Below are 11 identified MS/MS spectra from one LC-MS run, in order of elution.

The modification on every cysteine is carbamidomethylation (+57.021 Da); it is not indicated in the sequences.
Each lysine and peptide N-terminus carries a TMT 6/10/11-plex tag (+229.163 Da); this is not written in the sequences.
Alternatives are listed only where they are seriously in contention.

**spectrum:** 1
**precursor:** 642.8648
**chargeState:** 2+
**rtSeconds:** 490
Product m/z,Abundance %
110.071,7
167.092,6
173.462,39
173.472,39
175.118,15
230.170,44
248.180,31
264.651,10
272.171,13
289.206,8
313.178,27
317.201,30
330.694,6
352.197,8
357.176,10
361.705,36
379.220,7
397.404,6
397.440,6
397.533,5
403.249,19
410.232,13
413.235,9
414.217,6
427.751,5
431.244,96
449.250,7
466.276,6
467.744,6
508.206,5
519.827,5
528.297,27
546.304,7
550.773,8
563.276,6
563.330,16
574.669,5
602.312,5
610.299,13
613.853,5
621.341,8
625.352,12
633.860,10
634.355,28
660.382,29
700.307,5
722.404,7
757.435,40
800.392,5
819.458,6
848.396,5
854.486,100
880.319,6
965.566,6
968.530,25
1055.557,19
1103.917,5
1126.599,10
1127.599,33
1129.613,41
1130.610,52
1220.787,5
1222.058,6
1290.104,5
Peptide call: SNPPPPPPPR
ID confidence: confident
Calculated monoisotopic mass: 1283.7189 Da
Precursor mass error: -3.0 ppm
Matched intensity: 54%
Backbone bonds with an ion: 8 of 9
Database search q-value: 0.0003
Taxon: Chaetomium thermophilum
Annotation: 175.118 -> y1; 230.170 -> cleaved tag; 272.171 -> y2; 289.206 -> a1; 317.201 -> b1; 330.694 -> y6++; 352.197 -> y3-NH3; 379.220 -> y7++; 403.249 -> a2; 413.235 -> b2-H2O; 414.217 -> b2-NH3; 427.751 -> y8++; 431.244 -> b2; 449.250 -> y4-NH3; 466.276 -> y4; 528.297 -> b3; 546.304 -> y5-NH3; 563.330 -> y5; 625.352 -> b4; 633.860 -> parent-H2O++; 634.355 -> parent-NH3++; 660.382 -> y6; 722.404 -> b5; 757.435 -> y7; 819.458 -> b6; 854.486 -> y8; 968.530 -> y9

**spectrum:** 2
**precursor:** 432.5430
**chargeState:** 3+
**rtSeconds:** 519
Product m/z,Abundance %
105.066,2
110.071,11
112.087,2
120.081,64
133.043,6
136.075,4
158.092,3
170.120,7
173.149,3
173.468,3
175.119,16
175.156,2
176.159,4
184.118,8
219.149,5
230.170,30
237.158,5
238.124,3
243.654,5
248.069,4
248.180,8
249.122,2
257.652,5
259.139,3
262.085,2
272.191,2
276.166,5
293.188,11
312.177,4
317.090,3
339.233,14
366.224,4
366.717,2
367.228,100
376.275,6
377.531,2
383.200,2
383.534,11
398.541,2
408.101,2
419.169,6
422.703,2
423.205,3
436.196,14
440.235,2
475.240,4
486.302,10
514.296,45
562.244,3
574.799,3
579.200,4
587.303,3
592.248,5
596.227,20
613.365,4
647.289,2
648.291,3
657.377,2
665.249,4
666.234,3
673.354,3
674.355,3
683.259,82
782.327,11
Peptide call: HFVSCCTR
ID confidence: confident
Calculated monoisotopic mass: 1294.6114 Da
Precursor mass error: -3.2 ppm
Matched intensity: 77%
Backbone bonds with an ion: 7 of 7
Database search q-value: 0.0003
Taxon: Chaetomium thermophilum
Annotation: 110.071 -> H immonium; 112.087 -> R-NH3 immonium; 120.081 -> F immonium; 133.043 -> C(cam) immonium; 158.092 -> y1-NH3; 175.119 -> y1; 184.118 -> b1++; 230.170 -> cleaved tag; 248.069 -> int(SC); 257.652 -> b2++; 259.139 -> y2-NH3; 262.085 -> int(CT); 276.166 -> y2; 339.233 -> a1; 367.228 -> b1; 408.101 -> int(SCC); 419.169 -> y3-NH3; 436.196 -> y3; 486.302 -> a2; 514.296 -> b2; 579.200 -> y4-NH3; 596.227 -> y4; 613.365 -> b3; 665.249 -> y5-H2O; 666.234 -> y5-NH3; 683.259 -> y5; 782.327 -> y6

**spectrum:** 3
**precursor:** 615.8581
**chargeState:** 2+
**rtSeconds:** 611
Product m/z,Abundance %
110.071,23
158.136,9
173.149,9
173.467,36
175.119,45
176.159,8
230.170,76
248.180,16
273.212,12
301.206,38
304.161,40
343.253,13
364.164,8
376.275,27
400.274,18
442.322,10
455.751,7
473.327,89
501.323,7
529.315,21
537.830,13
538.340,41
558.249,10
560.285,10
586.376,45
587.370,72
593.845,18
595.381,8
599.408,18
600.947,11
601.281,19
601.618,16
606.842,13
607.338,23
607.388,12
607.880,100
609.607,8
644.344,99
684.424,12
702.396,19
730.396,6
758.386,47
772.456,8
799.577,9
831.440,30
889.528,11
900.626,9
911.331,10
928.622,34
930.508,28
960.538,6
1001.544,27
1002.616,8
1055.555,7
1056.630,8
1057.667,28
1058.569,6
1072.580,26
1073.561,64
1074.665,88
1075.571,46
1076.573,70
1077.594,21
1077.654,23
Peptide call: AVEDNPK
ID confidence: confident
Calculated monoisotopic mass: 1229.7021 Da
Precursor mass error: -0.4 ppm
Matched intensity: 36%
Backbone bonds with an ion: 6 of 6
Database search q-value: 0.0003
Taxon: Chaetomium thermophilum
Annotation: 230.170 -> cleaved tag; 273.212 -> a1; 301.206 -> b1; 376.275 -> y1; 400.274 -> b2; 473.327 -> y2; 501.323 -> a3; 529.315 -> b3; 587.370 -> y3; 607.338 -> parent-NH3++; 644.344 -> b4; 702.396 -> y4; 730.396 -> a5; 758.386 -> b5; 831.440 -> y5; 930.508 -> y6

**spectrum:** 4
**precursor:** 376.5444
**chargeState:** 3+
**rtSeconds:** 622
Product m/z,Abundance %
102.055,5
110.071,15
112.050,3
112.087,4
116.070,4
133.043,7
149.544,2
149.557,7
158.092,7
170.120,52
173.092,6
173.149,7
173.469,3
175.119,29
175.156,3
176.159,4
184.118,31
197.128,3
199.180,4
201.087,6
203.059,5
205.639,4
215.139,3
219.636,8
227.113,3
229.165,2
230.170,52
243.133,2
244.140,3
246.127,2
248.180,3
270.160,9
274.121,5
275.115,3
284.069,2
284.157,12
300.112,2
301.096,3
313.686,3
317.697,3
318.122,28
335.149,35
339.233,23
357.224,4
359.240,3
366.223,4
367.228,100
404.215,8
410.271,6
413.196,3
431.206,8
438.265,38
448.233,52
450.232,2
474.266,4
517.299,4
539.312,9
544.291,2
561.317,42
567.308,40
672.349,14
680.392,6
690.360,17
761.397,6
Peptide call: HAELLCR
ID confidence: confident
Calculated monoisotopic mass: 1126.6120 Da
Precursor mass error: -0.6 ppm
Matched intensity: 79%
Backbone bonds with an ion: 6 of 6
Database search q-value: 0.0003
Taxon: Chaetomium thermophilum
Annotation: 102.055 -> E immonium; 110.071 -> H immonium; 112.087 -> R-NH3 immonium; 133.043 -> C(cam) immonium; 158.092 -> y1-NH3; 173.092 -> int(AE-CO); 175.119 -> y1; 184.118 -> b1++; 201.087 -> int(AE); 215.139 -> int(EL-CO); 219.636 -> b2++; 230.170 -> cleaved tag; 243.133 -> int(EL); 246.127 -> int(LC-CO); 274.121 -> int(LC); 284.157 -> b3++; 318.122 -> y2-NH3; 335.149 -> y2; 339.233 -> a1; 367.228 -> b1; 410.271 -> a2; 431.206 -> y3-NH3; 438.265 -> b2; 448.233 -> y3; 539.312 -> a3; 544.291 -> y4-NH3; 561.317 -> y4; 567.308 -> b3; 672.349 -> y5-H2O; 680.392 -> b4; 690.360 -> y5; 761.397 -> y6

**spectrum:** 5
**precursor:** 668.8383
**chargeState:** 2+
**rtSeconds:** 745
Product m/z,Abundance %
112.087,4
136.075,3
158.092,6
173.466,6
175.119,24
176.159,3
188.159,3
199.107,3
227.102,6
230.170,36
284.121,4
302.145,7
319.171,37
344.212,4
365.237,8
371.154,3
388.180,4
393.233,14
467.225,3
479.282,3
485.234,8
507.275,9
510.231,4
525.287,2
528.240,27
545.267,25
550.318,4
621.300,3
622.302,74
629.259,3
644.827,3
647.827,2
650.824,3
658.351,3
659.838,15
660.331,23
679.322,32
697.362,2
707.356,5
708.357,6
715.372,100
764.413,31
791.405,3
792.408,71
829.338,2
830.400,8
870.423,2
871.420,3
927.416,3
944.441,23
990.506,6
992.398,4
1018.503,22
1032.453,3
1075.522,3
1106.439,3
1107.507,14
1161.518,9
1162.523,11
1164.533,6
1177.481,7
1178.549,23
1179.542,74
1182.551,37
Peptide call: YNDGIPEGSR
ID confidence: confident
Calculated monoisotopic mass: 1335.6622 Da
Precursor mass error: -0.1 ppm
Matched intensity: 68%
Backbone bonds with an ion: 8 of 9
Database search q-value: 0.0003
Taxon: Chaetomium thermophilum
Annotation: 112.087 -> R-NH3 immonium; 136.075 -> Y immonium; 158.092 -> y1-NH3; 175.119 -> y1; 199.107 -> int(PE-CO); 227.102 -> int(PE); 230.170 -> cleaved tag; 284.121 -> int(PEG); 302.145 -> y3-NH3; 319.171 -> y3; 365.237 -> a1; 371.154 -> int(PEGS); 393.233 -> b1; 479.282 -> a2; 507.275 -> b2; 528.240 -> y5-NH3; 545.267 -> y5; 622.302 -> b3; 658.351 -> y6; 659.838 -> parent-H2O++; 679.322 -> b4; 697.362 -> y7-H2O; 715.372 -> y7; 764.413 -> a5; 792.408 -> b5; 830.400 -> y8; 927.416 -> y9-NH3; 944.441 -> y9; 990.506 -> a7; 1018.503 -> b7; 1075.522 -> b8

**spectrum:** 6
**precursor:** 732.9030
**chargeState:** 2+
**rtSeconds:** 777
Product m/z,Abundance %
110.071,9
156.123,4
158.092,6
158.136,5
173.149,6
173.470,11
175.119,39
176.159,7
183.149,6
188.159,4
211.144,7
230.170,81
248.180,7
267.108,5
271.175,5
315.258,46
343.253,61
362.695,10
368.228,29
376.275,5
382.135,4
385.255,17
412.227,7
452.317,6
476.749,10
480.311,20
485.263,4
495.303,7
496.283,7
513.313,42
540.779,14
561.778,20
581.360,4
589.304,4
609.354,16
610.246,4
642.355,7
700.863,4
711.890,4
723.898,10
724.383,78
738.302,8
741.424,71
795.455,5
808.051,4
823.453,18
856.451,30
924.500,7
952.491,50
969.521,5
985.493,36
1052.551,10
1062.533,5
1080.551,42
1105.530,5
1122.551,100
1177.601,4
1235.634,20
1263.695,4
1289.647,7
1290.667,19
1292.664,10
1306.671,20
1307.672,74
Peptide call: IHEDVEQPLR
ID confidence: confident
Calculated monoisotopic mass: 1463.7935 Da
Precursor mass error: -1.4 ppm
Matched intensity: 79%
Backbone bonds with an ion: 9 of 9
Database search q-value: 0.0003
Taxon: Chaetomium thermophilum
Annotation: 110.071 -> H immonium; 158.092 -> y1-NH3; 175.119 -> y1; 183.149 -> int(PL-CO); 211.144 -> int(PL); 230.170 -> cleaved tag; 267.108 -> int(HE); 271.175 -> y2-NH3; 315.258 -> a1; 343.253 -> b1; 368.228 -> y3-NH3; 382.135 -> int(HED); 385.255 -> y3; 412.227 -> b5++; 452.317 -> a2; 476.749 -> b6++; 480.311 -> b2; 495.303 -> y4-H2O; 496.283 -> y4-NH3; 513.313 -> y4; 540.779 -> b7++; 561.778 -> y9++; 581.360 -> a3; 589.304 -> b8++; 609.354 -> b3; 642.355 -> y5; 723.898 -> parent-H2O++; 724.383 -> b4; 741.424 -> y6; 795.455 -> a5; 823.453 -> b5; 856.451 -> y7; 924.500 -> a6; 952.491 -> b6; 985.493 -> y8; 1052.551 -> a7; 1062.533 -> b7-H2O; 1080.551 -> b7; 1105.530 -> y9-NH3; 1122.551 -> y9; 1177.601 -> b8

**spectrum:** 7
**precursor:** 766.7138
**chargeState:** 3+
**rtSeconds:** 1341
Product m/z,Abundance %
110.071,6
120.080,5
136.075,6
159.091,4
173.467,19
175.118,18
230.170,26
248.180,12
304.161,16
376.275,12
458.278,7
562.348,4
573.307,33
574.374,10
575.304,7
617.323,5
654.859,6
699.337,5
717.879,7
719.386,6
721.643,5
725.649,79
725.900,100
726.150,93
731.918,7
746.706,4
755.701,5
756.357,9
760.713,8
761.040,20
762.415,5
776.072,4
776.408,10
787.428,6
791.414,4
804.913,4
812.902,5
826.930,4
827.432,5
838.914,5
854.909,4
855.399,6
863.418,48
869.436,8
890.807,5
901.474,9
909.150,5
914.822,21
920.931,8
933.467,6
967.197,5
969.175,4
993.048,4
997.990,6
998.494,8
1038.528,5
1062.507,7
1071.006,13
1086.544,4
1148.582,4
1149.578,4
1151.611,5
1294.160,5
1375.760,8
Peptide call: IDDCREELHNLLQEER
ID confidence: confident
Calculated monoisotopic mass: 2297.1273 Da
Precursor mass error: -3.4 ppm
Matched intensity: 34%
Backbone bonds with an ion: 11 of 15
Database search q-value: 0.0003
Taxon: Chaetomium thermophilum
Annotation: 110.071 -> H immonium; 175.118 -> y1; 230.170 -> cleaved tag; 304.161 -> y2; 458.278 -> b2; 573.307 -> b3; 699.337 -> b9++; 756.357 -> b10++; 760.713 -> parent-H2O+++; 761.040 -> parent-NH3+++; 787.428 -> y6; 812.902 -> b11++; 854.909 -> y13-NH3++; 863.418 -> y13++; 869.436 -> b12++; 901.474 -> y7; 920.931 -> y14++; 933.467 -> b13++; 997.990 -> b14++; 998.494 -> b14++ M+1; 1038.528 -> y8; 1062.507 -> b15++; 1151.611 -> y9

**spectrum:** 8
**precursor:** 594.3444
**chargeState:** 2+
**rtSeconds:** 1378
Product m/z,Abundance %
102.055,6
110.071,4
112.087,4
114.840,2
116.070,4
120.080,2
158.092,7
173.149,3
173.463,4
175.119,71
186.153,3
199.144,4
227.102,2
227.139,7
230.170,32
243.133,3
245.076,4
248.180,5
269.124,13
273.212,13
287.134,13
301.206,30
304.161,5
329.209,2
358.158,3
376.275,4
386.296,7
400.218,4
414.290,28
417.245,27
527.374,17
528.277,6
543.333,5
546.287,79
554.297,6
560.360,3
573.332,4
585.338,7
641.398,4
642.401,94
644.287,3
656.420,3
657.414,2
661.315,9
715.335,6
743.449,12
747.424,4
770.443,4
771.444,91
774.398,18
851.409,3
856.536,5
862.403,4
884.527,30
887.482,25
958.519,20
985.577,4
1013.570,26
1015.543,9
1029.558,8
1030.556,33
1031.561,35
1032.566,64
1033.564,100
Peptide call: AIIDEIER
ID confidence: confident
Calculated monoisotopic mass: 1186.6760 Da
Precursor mass error: -1.5 ppm
Matched intensity: 65%
Backbone bonds with an ion: 7 of 7
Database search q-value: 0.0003
Taxon: Chaetomium thermophilum
Annotation: 102.055 -> E immonium; 112.087 -> R-NH3 immonium; 158.092 -> y1-NH3; 175.119 -> y1; 230.170 -> cleaved tag; 243.133 -> int(EI); 245.076 -> int(DE); 273.212 -> a1; 287.134 -> y2-NH3; 301.206 -> b1; 304.161 -> y2; 358.158 -> int(IDE); 386.296 -> a2; 400.218 -> y3-NH3; 414.290 -> b2; 417.245 -> y3; 527.374 -> b3; 528.277 -> y4-H2O; 546.287 -> y4; 585.338 -> parent-H2O++; 642.401 -> b4; 644.287 -> y5-NH3; 661.315 -> y5; 743.449 -> a5; 771.444 -> b5; 774.398 -> y6; 856.536 -> a6; 884.527 -> b6; 887.482 -> y7; 985.577 -> a7; 1013.570 -> b7

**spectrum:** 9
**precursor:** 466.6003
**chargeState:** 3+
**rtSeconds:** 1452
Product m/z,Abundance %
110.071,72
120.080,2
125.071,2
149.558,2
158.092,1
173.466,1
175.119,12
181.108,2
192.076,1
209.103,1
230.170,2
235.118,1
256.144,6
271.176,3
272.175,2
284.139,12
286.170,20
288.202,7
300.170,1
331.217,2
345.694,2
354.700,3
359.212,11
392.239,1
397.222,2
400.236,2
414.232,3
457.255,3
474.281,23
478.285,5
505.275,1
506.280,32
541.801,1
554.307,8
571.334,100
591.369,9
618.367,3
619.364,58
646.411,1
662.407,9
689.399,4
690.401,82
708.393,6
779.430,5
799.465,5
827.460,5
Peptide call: EFLAHPWIR
ID confidence: confident
Calculated monoisotopic mass: 1396.7818 Da
Precursor mass error: -2.0 ppm
Matched intensity: 96%
Backbone bonds with an ion: 8 of 8
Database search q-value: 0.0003
Taxon: Chaetomium thermophilum
Annotation: 110.071 -> H immonium; 120.080 -> F immonium; 158.092 -> y1-NH3; 175.119 -> y1; 181.108 -> int(AH-CO); 209.103 -> int(AH); 230.170 -> cleaved tag; 235.118 -> int(HP); 256.144 -> int(PW-CO); 271.176 -> y2-NH3; 272.175 -> int(WI-CO); 284.139 -> int(PW); 286.170 -> y4++; 288.202 -> y2; 300.170 -> int(WI); 331.217 -> a1; 354.700 -> y5++; 359.212 -> b1; 397.222 -> int(PWI); 414.232 -> b5++; 457.255 -> y3-NH3; 474.281 -> y3; 478.285 -> a2; 506.280 -> b2; 554.307 -> y4-NH3; 571.334 -> y4; 591.369 -> a3; 619.364 -> b3; 662.407 -> a4; 690.401 -> b4; 708.393 -> y5; 779.430 -> y6; 799.465 -> a5; 827.460 -> b5

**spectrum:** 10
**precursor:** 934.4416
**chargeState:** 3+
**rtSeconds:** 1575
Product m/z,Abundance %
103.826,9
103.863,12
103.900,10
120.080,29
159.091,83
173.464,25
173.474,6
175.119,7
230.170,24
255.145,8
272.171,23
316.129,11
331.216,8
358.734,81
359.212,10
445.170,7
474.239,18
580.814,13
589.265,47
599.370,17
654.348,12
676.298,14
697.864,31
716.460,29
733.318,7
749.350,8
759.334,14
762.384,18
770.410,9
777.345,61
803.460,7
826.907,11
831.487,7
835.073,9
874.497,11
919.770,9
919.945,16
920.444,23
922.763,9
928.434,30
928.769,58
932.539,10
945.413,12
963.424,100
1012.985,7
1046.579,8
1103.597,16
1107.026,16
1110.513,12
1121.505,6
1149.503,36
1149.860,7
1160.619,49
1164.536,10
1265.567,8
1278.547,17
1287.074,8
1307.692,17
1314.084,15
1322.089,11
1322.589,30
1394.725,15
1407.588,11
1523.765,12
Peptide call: EDDSTWWEESFGGNTDSKPR
ID confidence: confident
Calculated monoisotopic mass: 2800.2982 Da
Precursor mass error: +1.7 ppm
Matched intensity: 83%
Backbone bonds with an ion: 18 of 19
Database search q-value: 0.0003
Taxon: Chaetomium thermophilum
Annotation: 120.080 -> F immonium; 159.091 -> W immonium; 175.119 -> y1; 230.170 -> cleaved tag; 255.145 -> y2-NH3; 272.171 -> y2; 316.129 -> int(WE); 331.216 -> a1; 358.734 -> y4++; 359.212 -> b1; 445.170 -> int(WEE); 474.239 -> b2; 580.814 -> y9++; 589.265 -> b3; 654.348 -> y10++; 676.298 -> b4; 697.864 -> y11++; 716.460 -> y4; 749.350 -> a5; 759.334 -> b5-H2O; 762.384 -> y12++; 777.345 -> b5; 826.907 -> y13++; 831.487 -> y5; 919.945 -> y14++; 920.444 -> y14++ M+1; 928.434 -> parent-H2O+++; 928.769 -> parent-NH3+++; 932.539 -> y6; 945.413 -> b6-H2O; 963.424 -> b6; 1012.985 -> y15++; 1046.579 -> y7; 1103.597 -> y8; 1107.026 -> y17++; 1121.505 -> a7; 1149.503 -> b7; 1160.619 -> y9; 1164.536 -> y18++; 1265.567 -> b18++; 1278.547 -> b8; 1307.692 -> y10; 1394.725 -> y11; 1407.588 -> b9; 1523.765 -> y12

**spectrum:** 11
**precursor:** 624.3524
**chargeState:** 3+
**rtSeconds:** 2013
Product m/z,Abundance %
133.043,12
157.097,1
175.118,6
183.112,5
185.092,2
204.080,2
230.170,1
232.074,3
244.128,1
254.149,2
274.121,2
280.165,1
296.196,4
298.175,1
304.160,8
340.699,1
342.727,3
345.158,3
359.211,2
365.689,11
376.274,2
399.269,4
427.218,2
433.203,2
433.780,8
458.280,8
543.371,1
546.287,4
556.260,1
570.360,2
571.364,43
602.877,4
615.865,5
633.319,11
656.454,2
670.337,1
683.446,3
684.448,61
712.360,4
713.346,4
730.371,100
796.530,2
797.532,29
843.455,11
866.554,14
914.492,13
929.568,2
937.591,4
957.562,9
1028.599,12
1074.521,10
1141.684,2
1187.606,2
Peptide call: EVLILCALPSLEER
ID confidence: confident
Calculated monoisotopic mass: 1870.0437 Da
Precursor mass error: -4.4 ppm
Matched intensity: 86%
Backbone bonds with an ion: 13 of 13
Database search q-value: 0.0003
Taxon: Chaetomium thermophilum
Annotation: 133.043 -> C(cam) immonium; 157.097 -> int(PS-CO); 175.118 -> y1; 185.092 -> int(PS); 204.080 -> int(CA-CO); 230.170 -> cleaved tag; 232.074 -> int(CA); 274.121 -> int(LC); 280.165 -> int(LPS-H2O); 298.175 -> int(LPS); 304.160 -> y2; 345.158 -> int(LCA); 359.211 -> b1; 365.689 -> y6++; 427.218 -> int(PSLE); 433.203 -> y3; 458.280 -> b2; 543.371 -> a3; 546.287 -> y4; 556.260 -> int(PSLEE); 571.364 -> b3; 633.319 -> y5; 656.454 -> a4; 684.448 -> b4; 712.360 -> y6-H2O; 713.346 -> y6-NH3; 730.371 -> y6; 797.532 -> b5; 843.455 -> y7; 914.492 -> y8; 929.568 -> a6; 957.562 -> b6; 1028.599 -> b7; 1074.521 -> y9; 1141.684 -> b8; 1187.606 -> y10

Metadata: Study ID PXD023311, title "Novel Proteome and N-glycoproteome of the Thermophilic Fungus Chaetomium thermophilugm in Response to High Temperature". Derived from Thermochaetoides thermophila. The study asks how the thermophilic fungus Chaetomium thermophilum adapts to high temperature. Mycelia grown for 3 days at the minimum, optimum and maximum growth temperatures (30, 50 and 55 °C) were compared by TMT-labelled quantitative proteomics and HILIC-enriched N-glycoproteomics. Sample details: strain: CGMCC 3.17990; material: mycelium; medium: CCM medium; time: 3 days growth; temperature: 30, 50 and 55 °C mixed in one TMT set; fraction: 4. For digestion, trypsin was used. Spectra were acquired by HCD fragmentation; the instrument was Q Exactive Plus.